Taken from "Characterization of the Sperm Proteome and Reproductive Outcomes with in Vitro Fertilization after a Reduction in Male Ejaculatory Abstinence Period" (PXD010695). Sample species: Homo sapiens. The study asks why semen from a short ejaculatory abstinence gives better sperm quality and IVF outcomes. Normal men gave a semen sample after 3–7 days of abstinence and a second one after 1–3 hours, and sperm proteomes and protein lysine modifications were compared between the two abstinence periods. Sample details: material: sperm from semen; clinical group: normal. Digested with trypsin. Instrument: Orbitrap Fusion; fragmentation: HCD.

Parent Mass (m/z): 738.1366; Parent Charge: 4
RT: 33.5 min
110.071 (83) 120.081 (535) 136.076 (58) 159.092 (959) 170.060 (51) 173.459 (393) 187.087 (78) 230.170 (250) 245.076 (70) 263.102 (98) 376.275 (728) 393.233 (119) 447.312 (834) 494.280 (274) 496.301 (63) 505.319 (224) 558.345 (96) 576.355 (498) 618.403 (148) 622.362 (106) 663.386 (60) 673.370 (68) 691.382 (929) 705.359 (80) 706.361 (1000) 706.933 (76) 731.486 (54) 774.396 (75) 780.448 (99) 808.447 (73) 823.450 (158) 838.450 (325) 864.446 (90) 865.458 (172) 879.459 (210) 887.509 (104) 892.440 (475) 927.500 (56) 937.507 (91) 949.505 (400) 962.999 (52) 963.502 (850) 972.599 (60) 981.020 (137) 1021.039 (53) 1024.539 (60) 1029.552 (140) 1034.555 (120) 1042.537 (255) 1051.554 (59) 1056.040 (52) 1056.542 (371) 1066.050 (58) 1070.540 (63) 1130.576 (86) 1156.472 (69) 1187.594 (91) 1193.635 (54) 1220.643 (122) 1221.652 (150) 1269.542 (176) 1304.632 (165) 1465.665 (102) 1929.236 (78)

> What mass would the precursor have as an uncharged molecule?
2948.517 Da, from (m/z − 1.00728) × 4.

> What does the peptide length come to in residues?
Length: 21 residues.

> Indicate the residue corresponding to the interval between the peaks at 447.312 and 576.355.
With a residue mass of 129.043, glutamate (E) matches the gap of 129.043.

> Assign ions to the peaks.
376.28 → y1 +K(tmt)
447.31 → y2 +A
576.36 → y3 +E
691.38 → y4 +D
838.45 → y5 +F
1024.54 → y6 +W
823.45 → y12 2+
937.51 → y14 2+ +LD
981.02 → y15 2+ +S
1029.55 → y16 2+ +P
393.23 → b1 +(tmt)-Y
494.28 → b2 +T
706.36 → b4 +PD
892.44 → b5 +W
1304.63 → b9
774.40 → b11 2+ +SR
879.46 → b13 2+ +PL
963.50 → b15 2+ +PA
1056.54 → b16 2+ +W
1187.59 → b18 2+ +FD
558.35 → y3-H2O
673.37 → y4-H2O
1021.04 → y16-NH3 2+
864.45 → a5
245.08 → int. DE
263.10 → int. FD
120.08 → immonium F
136.08 → immonium Y
159.09 → immonium W
230.17 → whole tag

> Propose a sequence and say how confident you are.
* (tmt)-YTPDWPSLDSRPLPAWFDEAK(tmt) (99%)

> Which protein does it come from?
Tissue alpha-L-fucosidase (FUCA1, P04066), residues 37 to 57.

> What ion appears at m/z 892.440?
Ion b5 is the peak at m/z 892.440: the first 5 residues (YTPDW), charge 1+.

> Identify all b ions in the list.
b1, b2, b4, b5, b9, b11, b13, b15, b16 and b18.

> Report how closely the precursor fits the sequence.
By calculation the m/z is 738.1351, which means an error of +2.0 ppm.